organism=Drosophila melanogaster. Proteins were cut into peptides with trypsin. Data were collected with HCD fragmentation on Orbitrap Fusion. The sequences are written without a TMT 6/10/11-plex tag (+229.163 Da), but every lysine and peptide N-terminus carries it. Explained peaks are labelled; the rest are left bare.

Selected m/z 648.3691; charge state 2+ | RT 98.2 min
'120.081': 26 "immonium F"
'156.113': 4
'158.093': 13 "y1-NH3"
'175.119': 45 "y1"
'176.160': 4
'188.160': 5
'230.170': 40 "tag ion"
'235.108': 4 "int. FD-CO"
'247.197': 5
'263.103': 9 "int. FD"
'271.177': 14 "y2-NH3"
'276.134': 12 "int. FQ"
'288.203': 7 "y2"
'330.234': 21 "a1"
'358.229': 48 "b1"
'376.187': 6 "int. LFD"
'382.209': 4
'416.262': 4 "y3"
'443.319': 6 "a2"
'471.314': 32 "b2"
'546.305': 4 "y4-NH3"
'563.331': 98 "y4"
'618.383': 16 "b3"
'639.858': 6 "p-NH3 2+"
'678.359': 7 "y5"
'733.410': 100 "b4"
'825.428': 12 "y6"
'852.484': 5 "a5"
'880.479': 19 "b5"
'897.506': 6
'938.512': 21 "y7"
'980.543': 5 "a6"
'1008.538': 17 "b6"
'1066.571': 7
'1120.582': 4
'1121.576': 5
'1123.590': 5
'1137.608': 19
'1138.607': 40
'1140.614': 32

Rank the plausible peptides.
1. QLFDFQLR	near certain, 99%

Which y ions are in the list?
y1, y2, y3, y4, y5, y6 and y7.

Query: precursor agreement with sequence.
The theoretical value, m/z 648.3691, yields a relative error of 0.0 ppm.